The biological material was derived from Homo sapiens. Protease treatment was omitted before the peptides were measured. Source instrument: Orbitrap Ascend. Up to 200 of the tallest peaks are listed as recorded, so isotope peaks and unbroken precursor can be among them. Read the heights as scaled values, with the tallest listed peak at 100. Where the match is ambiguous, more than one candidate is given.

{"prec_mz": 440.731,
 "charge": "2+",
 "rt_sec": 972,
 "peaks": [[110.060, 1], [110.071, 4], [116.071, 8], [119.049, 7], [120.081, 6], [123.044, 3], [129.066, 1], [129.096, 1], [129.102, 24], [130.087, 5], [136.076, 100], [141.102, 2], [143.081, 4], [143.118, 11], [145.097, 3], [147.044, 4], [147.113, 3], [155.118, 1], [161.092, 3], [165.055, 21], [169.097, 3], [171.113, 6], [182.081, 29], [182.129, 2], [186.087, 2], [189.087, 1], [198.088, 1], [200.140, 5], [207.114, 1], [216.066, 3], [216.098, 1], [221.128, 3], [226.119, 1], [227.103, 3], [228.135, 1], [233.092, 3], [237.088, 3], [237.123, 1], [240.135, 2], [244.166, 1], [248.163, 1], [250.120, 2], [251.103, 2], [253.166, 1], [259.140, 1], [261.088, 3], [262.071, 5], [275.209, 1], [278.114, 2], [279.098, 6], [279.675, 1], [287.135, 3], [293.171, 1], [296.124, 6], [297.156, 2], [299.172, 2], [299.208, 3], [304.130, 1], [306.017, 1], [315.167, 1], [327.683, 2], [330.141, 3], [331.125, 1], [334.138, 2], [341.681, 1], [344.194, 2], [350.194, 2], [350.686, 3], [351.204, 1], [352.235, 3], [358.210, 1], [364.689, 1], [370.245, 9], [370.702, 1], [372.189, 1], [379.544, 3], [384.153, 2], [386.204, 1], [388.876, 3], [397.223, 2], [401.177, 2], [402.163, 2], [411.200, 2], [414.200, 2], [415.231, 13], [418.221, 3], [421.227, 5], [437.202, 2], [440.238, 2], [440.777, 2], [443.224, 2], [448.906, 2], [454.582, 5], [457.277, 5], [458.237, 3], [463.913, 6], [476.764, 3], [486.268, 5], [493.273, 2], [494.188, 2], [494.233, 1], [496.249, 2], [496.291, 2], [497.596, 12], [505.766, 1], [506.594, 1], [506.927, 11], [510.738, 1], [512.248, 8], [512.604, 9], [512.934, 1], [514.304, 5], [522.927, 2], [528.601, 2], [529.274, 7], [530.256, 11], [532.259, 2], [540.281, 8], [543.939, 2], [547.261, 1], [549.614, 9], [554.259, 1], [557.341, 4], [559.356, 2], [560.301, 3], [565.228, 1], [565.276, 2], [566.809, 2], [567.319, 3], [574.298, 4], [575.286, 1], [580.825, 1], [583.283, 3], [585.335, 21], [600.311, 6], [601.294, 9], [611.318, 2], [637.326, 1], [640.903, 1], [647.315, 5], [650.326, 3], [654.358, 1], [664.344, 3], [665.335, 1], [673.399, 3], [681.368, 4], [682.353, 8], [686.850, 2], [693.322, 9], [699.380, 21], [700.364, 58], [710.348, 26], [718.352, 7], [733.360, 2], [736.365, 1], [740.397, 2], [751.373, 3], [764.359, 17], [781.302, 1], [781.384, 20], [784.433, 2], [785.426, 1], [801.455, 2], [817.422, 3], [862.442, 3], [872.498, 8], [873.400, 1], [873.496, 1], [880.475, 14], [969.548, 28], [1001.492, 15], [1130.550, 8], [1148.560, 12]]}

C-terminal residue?
Tyrosine, Y.

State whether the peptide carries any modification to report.
Negative.

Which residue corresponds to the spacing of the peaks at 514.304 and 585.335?
Difference 71.031, in line with alanine (A) (residue mass 71.037).

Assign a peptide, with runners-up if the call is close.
{"VAKASGANY": "almost certain, 99%"}

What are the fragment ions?
136.08,imm(Y)
143.12,a2
171.11,b2
182.08,y1
198.09,int. ASG-H2O
216.10,int. ASG
278.11,y2-H2O
279.10,y2-NH3
287.14,int. ASGA
293.17,b7(2+)
296.12,y2
299.21,b3
330.14,int. SGAN
341.68,b8-NH3(2+)
344.19,int. KASG
350.19,b8(2+)
352.24,b4-H2O
358.21,int. AKAS
370.25,b4
457.28,b5
494.19,y5-NH3
496.29,b6-H2O
514.30,b6
557.34,a7
565.23,y6-NH3
585.34,b7
681.37,b8-H2O
682.35,b8-NH3
693.32,y7-NH3
699.38,b8
710.35,y7
764.36,y8-NH3
781.38,y8
Likely co-fragmented peptide: STYPAQNGQVKK, 3+, precursor 440.90. Ions: y1 147.11, b2 189.09, y2 275.21, y5 559.36, y6 673.40, y7 801.46, y8 872.50, y9 969.55